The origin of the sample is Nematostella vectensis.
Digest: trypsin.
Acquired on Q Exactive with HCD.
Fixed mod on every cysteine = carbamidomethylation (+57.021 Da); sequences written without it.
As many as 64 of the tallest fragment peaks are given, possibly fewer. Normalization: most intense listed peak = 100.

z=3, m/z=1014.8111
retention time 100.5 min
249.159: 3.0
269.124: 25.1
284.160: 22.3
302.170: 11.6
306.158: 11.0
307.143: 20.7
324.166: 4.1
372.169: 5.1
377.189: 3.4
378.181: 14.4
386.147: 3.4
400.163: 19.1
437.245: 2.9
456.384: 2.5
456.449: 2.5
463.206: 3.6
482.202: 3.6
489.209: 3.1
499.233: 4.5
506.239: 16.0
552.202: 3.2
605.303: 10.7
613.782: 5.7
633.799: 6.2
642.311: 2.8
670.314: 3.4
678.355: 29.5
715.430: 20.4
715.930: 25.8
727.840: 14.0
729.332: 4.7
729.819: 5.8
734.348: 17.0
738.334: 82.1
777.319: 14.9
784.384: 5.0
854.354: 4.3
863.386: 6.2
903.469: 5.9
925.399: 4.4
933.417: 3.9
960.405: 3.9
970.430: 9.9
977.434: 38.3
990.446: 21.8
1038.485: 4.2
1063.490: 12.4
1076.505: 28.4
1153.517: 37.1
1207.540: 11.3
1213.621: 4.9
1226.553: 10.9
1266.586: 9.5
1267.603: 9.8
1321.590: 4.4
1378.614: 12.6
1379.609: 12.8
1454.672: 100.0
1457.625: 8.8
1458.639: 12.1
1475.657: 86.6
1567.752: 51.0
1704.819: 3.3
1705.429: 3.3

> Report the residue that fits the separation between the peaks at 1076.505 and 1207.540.
That is a gap of 131.035, so it matches methionine (M) (residue mass 131.040).

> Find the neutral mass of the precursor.
3041.411 Da, which is the difference m/z − 1.00728 multiplied by 3.

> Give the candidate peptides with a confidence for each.
TSIYGRPGACYLDIPGNMVNEEVQACK, 0.99

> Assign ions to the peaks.
| m/z | ion |
|---|---|
| 307.143 | y2 |
| 378.181 | y3 |
| 506.239 | y4 |
| 605.303 | y5 |
| 734.348 | y6 |
| 863.386 | y7 |
| 977.434 | y8 |
| 1076.505 | y9 |
| 1207.540 | y10 |
| 1321.590 | y11 |
| 1378.614 | y12 |
| 1475.657 | y13 |
| 738.334 | y13++ |
| 990.446 | y17++ |
| 302.170 | b3 |
| 678.355 | b6 |
| 903.469 | b9 |
| 1063.490 | b10 |
| 1226.553 | b11 |
| 613.782 | b11++ |
| 670.314 | b12++ |
| 1454.672 | b13 |
| 727.840 | b13++ |
| 1567.752 | b14 |
| 784.384 | b14++ |
| 489.209 | y4-NH3 |
| 960.405 | y8-NH3 |
| 1457.625 | y13-H2O |
| 1458.639 | y13-NH3 |
| 729.332 | y13-H2O++ |
| 729.819 | y13-NH3++ |
| 284.160 | b3-H2O |
| 1704.819 | b16-NH3 |
| 269.124 | int. PGN |
| 377.189 | int. YGR |
| 386.147 | int. PGAC |
| 400.163 | int. PGNM |
| 499.233 | int. PGNMV |
| 1379.609 | y12 M+1 |

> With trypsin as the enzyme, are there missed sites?
No site was missed.

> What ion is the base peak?
m/z 1454.672 is due to b13, that is, the first 13 residues (TSIYGRPGACYLD), charge 1+.

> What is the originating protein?
2-hydroxyacyl-CoA lyase 1 (NEMVEDRAFT_v1g170004, A7SFE8), residues 152 to 178.

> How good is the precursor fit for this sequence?
Computed m/z 1014.8088, giving +2.3 ppm error.